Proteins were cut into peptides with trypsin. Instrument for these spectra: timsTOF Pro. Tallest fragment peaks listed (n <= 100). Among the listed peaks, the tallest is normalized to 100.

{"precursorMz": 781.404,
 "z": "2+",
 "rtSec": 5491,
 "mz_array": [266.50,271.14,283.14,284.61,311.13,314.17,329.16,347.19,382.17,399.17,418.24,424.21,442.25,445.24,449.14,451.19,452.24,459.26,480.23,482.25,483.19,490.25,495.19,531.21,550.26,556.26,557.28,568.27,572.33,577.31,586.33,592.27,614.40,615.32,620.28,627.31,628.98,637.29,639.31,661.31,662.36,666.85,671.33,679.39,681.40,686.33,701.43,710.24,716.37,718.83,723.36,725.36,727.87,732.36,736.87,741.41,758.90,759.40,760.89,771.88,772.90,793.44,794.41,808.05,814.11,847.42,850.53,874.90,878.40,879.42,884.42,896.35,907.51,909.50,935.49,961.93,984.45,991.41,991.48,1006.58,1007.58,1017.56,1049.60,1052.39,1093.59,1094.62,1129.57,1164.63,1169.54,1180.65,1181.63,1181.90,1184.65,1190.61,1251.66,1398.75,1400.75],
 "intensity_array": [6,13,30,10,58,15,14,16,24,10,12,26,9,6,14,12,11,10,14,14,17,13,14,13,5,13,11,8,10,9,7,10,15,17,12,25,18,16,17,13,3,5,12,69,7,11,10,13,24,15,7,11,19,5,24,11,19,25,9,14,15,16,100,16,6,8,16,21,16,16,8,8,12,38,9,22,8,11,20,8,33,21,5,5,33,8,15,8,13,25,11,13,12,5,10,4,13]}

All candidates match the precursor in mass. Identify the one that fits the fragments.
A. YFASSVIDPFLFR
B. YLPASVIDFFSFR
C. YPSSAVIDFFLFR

A: YFASSVIDPFLFR.

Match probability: 99%
Ion assignments: y5 679.39, y6 794.41, y7 907.51, y8 1006.58, y9 1093.59, y10 1180.65, y11 1251.66, y12 1398.75, b2 311.13, b3 382.17, y3-NH3 418.24, y5-NH3 662.36, y7-H2O^2+ 445.24, b4-H2O 451.19, b6-H2O 637.29, a2 283.14, precursor-NH3^2+ 772.90